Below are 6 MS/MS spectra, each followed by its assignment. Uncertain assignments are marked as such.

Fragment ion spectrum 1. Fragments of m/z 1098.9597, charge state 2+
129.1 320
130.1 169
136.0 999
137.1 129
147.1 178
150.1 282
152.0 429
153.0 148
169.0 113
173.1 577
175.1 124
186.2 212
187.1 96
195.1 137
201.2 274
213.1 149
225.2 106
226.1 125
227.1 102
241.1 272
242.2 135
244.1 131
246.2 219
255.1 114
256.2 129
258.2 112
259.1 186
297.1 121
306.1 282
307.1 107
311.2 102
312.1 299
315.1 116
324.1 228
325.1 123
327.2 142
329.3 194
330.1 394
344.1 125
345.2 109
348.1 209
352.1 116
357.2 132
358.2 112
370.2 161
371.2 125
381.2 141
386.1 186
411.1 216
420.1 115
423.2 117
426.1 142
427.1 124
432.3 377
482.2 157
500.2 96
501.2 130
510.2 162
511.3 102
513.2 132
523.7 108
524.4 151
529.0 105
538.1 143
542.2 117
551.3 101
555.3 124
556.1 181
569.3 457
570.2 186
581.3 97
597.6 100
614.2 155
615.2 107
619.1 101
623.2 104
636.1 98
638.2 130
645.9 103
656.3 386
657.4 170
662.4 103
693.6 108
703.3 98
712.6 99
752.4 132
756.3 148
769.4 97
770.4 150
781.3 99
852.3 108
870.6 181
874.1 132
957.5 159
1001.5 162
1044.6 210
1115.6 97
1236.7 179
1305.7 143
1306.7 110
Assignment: SIQGSSTS[Phospho]S[Phospho]SASSTLSHGEVK, probability 0.15; else SIQGSS[Phospho]TSSS[Phospho]ASSTLSHGEVK, probability 0.15; else SIQGSS[Phospho]TSS[Phospho]SASSTLSHGEVK, probability 0.10; else SIQGSSTS[Phospho]SS[Phospho]ASSTLSHGEVK, probability 0.10
Positional isomers that this scan does not fully resolve.
Identified fragments for the first candidate: y1 147.1, y2 246.2, y4 432.3, y5 569.3, y6 656.3, y7 769.4, y8 870.6, y9 957.5, y10 1044.6, y11 1115.6, b2 201.2, b3 329.3, b4 386.1, y1-H2O 129.1, y3-H2O 357.2, y5-H2O 551.3, y7-NH3 752.4, b3-H2O 311.2, b3-NH3 312.1, b6-H2O 542.2, a2 173.1, y5 iso1 570.2, y6 iso1 657.4

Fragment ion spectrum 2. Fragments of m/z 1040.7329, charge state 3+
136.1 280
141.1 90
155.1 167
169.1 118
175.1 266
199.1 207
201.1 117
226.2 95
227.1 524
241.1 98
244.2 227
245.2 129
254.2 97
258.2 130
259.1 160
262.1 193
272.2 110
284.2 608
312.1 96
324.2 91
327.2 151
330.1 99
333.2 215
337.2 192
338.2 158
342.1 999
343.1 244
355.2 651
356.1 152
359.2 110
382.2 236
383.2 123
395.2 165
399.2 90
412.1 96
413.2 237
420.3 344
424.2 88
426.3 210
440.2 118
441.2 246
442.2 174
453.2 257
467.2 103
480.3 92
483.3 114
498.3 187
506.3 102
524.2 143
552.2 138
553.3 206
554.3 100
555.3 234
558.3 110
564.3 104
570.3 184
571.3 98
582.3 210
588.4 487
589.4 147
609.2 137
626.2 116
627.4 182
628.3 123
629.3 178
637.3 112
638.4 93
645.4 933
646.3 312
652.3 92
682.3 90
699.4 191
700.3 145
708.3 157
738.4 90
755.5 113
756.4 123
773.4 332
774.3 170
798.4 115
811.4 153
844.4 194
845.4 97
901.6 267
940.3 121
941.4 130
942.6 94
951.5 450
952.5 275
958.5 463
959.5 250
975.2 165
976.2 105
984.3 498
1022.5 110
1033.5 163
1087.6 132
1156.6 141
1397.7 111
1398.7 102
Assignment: EEPEDVGMAPGEAS[Phospho]QGS[Phospho]DSEGGAQGPASASR, probability 0.50; else EEPEDVGMAPGEASQGS[Phospho]DS[Phospho]EGGAQGPASASR, probability 0.30; else EEPEDVGMAPGEAS[Phospho]QGSDS[Phospho]EGGAQGPASASR, probability 0.15
Positional isomers that this scan does not fully resolve.
Identified fragments for the first candidate: y1 175.1, y2 262.1, y3 333.2, y4 420.3, y6 588.4, y7 645.4, y8 773.4, y9 844.4, y10 901.6, y11 958.5, y12 1087.6, b2 259.1, b6 699.4, y2-H2O 244.2, y6-H2O 570.3, y7-H2O 627.4, y13-H2O 1156.6, b2-H2O 241.1, b4-H2O 467.2, b5-H2O 582.3, b7-H2O 738.4, b15-H3PO4++ or y8-H2O 755.5, b7 or y8-NH3 756.4, y19++ or b9-H2O 940.3, y6 iso1 589.4, y7 iso1 646.3, y8 iso1 774.3, y9 iso1 845.4, y11 iso1 959.5

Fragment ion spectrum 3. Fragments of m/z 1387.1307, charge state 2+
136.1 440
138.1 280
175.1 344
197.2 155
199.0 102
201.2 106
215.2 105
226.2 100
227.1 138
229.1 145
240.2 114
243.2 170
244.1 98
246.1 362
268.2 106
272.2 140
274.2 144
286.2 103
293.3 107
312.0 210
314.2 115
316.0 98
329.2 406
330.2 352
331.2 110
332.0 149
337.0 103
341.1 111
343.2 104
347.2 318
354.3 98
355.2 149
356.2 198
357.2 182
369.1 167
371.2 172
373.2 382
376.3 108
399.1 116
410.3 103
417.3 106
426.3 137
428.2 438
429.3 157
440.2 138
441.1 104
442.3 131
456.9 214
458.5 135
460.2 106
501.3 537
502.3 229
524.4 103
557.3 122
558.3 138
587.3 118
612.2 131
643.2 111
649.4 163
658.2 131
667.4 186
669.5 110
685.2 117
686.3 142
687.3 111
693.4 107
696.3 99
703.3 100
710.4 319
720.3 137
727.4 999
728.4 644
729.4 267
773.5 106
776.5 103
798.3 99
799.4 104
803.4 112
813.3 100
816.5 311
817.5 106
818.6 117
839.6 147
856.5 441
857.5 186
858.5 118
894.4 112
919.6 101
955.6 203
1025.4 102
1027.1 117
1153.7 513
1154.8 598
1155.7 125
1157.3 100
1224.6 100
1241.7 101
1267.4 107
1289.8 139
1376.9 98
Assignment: not identified

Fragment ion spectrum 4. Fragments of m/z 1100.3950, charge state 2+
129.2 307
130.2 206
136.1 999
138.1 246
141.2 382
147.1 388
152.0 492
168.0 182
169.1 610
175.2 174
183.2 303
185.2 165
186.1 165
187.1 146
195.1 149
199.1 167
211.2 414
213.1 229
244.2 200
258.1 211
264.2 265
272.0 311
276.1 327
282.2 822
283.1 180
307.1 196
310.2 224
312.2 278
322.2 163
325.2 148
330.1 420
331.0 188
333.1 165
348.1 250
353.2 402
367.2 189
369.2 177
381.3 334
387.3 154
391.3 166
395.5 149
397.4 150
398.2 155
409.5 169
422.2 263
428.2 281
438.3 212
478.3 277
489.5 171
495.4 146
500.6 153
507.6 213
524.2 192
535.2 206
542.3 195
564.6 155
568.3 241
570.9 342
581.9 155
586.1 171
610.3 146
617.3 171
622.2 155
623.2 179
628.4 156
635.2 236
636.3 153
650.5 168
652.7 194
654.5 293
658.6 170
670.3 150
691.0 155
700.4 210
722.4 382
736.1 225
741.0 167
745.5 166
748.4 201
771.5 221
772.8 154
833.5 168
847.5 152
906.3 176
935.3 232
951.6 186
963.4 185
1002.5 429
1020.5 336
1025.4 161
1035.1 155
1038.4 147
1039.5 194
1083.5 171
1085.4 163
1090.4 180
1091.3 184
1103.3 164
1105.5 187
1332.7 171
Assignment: APLVASDSSS[Phospho]S[Phospho]GGSDSEDDEK, probability 0.10; else APLVASDSS[Phospho]SS[Phospho]GGSDSEDDEK, probability 0.10; else APLVASDSS[Phospho]S[Phospho]SGGSDSEDDEK, probability 0.10; else APLVASDSS[Phospho]SSGGS[Phospho]DSEDDEK, probability 0.05
Positional isomers that this scan does not fully resolve.
Identified fragments for the first candidate: y1 147.1, y2 276.1, y3 391.3, y5 635.2, y6 722.4, y10 1038.4, b2 169.1, b3 282.2, b4 381.3, b7 654.5, y1-H2O 129.2, y5-H2O 617.3, y8-H2O 906.3, b3-H2O 264.2, a2 141.2, precursor-H2O++ 1091.3

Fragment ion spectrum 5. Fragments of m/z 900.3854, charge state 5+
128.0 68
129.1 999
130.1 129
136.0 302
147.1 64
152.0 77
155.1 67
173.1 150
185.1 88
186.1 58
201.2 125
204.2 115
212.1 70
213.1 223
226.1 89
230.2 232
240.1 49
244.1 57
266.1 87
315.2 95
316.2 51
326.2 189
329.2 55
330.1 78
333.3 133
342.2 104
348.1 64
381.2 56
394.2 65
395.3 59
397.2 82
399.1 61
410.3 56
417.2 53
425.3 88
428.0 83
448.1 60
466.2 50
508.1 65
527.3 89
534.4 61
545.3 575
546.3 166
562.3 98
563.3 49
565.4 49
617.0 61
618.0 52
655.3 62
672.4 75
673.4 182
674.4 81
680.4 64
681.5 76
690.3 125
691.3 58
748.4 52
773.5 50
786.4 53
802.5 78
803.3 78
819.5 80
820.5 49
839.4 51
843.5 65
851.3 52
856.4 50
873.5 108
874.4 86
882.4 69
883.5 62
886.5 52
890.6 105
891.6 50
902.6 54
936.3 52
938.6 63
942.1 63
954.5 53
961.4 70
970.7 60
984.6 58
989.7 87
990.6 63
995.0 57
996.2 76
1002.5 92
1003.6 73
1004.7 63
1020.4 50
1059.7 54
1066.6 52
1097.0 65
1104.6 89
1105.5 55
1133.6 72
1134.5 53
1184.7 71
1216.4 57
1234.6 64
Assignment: VTKPDLVHQEAVDKEES[Phospho]YES[Phospho]SGEHES[Phospho]LTMESLKPDEGK, probability 0.15; else VTKPDLVHQEAVDKEES[Phospho]YESS[Phospho]GEHES[Phospho]LTMESLKPDEGK, probability 0.15; else VTKPDLVHQEAVDKEESYES[Phospho]S[Phospho]GEHES[Phospho]LTMESLKPDEGK, probability 0.15; else VTKPDLVHQEAVDKEES[Phospho]YES[Phospho]S[Phospho]GEHESLTMESLKPDEGK, probability 0.10
Positional isomers that this scan does not fully resolve.
Identified fragments for the first candidate: y1 147.1, y2 204.2, y3 333.3, y5 545.3, y6 673.4, y7 786.4, y8 873.5, y9 1002.5, y10 1133.6, y11 1234.6, b2 201.2, b3 329.2, b8 890.6, y1-H2O 129.1, y3-H2O 315.2, y5-H2O 527.3, y6-H2O 655.3, y8-NH3 856.4, y14-H3PO4++ 773.5, a2 173.1, imm. Y 136.0, y5 iso1 546.3, y6 iso1 674.4, b8 iso1 891.6, y9 iso1 1003.6, y10 iso1 1134.5

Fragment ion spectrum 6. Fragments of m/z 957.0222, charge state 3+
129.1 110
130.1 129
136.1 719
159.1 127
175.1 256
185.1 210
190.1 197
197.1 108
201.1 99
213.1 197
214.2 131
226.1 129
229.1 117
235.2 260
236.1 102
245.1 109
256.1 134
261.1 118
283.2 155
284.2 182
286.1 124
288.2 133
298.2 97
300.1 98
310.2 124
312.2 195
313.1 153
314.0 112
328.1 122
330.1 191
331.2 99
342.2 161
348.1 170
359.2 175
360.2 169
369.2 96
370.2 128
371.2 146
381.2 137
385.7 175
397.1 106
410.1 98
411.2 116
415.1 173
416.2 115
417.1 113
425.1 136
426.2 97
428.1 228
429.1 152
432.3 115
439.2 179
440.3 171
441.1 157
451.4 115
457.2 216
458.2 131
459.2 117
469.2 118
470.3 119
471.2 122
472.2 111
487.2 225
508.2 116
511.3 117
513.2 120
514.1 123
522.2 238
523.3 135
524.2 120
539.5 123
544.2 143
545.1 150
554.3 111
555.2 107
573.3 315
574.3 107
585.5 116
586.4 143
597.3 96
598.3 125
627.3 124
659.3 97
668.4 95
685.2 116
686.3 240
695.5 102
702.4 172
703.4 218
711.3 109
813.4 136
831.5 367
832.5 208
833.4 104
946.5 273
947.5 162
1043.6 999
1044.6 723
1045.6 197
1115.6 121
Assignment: no reliable match

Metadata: Species sampled: Mus musculus. Tandem mass spectra were obtained on Orbitrap Fusion Lumos. Fragment m/z values are accurate only to about 0.5.